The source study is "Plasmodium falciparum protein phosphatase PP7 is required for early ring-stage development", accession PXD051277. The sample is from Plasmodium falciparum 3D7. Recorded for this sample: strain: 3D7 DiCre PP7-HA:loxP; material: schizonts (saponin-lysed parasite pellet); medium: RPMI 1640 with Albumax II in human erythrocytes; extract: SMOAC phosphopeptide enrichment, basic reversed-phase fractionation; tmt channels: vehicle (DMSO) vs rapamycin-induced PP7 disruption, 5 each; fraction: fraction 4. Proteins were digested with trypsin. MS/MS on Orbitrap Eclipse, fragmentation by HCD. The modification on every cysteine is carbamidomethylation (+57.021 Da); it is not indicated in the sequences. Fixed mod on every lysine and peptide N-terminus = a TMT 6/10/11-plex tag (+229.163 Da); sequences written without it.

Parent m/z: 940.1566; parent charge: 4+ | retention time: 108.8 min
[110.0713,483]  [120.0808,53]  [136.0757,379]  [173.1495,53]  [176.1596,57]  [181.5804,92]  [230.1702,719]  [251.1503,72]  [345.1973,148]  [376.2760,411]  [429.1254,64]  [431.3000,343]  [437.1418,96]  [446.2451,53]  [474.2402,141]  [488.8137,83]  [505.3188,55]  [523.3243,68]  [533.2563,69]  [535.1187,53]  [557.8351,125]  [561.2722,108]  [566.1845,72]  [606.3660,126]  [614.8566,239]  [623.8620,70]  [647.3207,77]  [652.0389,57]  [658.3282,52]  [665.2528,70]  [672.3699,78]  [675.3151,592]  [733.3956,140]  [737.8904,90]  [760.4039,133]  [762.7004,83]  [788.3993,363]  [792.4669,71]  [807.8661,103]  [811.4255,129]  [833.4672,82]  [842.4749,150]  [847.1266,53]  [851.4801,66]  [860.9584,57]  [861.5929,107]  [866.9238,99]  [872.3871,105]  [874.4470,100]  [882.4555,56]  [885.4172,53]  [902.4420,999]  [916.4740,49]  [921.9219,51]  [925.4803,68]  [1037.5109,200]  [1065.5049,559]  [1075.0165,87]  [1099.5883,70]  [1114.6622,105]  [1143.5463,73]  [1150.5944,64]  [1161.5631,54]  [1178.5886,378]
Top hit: DESNLNYLHS[Phospho]DDEVFMDNS[Phospho]S[Phospho]DQKK
Confidence in the match: 95%
Mods: phosphorylation on S10, phosphorylation on S19 and phosphorylation on S20; Theoretical neutral mass: 3756.5913 Da; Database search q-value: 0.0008; Organism: Plasmodium falciparum; Precursor neutral mass: 3756.597 Da
Fragment assignments: 110.0713: Imm-H; 120.0808: Imm-F; 136.0757: Imm-Y; 230.1702: intact tag; 251.1503: internal LH; 345.1973: b1; 376.2760: y1; 431.3000: y3(2+); 446.2451: a2; 474.2402: b2; 488.8137: y4(2+); 523.3243: y5-H3PO4(2+); 535.1187: internal HS[Phospho]DD; 561.2722: b3; 647.3207: a4; 658.3282: b9(2+); 675.3151: b4; 760.4039: a5; 788.3993: b5; 807.8661: b12-H3PO4(2+); 861.5929: y3; 872.3871: b13-H3PO4(2+); 874.4470: a6; 885.4172: b6-NH3; 902.4420: b6; 921.9219: b14-H3PO4(2+); 1037.5109: a7; 1065.5049: b7; 1150.5944: a8; 1161.5631: b8-NH3; 1178.5886: b8